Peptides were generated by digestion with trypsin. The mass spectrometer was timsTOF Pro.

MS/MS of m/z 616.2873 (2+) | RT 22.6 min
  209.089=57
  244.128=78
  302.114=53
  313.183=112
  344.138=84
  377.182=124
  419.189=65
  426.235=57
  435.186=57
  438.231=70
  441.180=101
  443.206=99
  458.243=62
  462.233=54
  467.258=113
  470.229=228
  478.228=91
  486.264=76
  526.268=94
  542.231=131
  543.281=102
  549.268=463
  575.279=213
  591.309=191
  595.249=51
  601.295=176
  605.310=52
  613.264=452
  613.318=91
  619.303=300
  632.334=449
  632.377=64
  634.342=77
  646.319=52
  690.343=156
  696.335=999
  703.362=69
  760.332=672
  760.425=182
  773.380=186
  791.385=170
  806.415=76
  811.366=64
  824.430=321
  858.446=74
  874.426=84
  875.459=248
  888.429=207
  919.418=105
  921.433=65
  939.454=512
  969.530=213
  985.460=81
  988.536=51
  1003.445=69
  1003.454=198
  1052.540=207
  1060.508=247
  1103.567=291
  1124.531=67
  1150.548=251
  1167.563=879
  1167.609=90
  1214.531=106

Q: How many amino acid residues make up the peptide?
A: The peptide is 10 residues long.

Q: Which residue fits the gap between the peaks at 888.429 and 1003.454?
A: A difference of 115.025 is observed; it matches aspartate (D), residue mass 115.027.

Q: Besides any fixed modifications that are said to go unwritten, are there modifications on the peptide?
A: Yes, this peptide carries oxidation on M8 and oxidation on M9.

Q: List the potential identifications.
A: DLDKFATM[Oxidation]M[Oxidation]K (confidence 99%)

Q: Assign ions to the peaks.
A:
344.138	b(3)
377.182	y(3)-CH4SO
441.180	y(3)
462.233	internal-DKFA
478.228	y(4)-CH4SO
542.231	y(4)
549.268	y(5)-CH4SO
591.309	a(5)
595.249	y(5)-H2O
601.295	b(5)-H2O
613.264	y(5)
619.303	b(5)
690.343	b(6)
696.335	y(6)-CH4SO
760.332	y(6)
773.380	b(7)-H2O
791.385	b(7)
824.430	y(7)-CH4SO
874.426	b(8)-CH4SO
888.429	y(7)
939.454	y(8)-CH4SO
1003.454	y(8)
1052.540	y(9)-CH4SO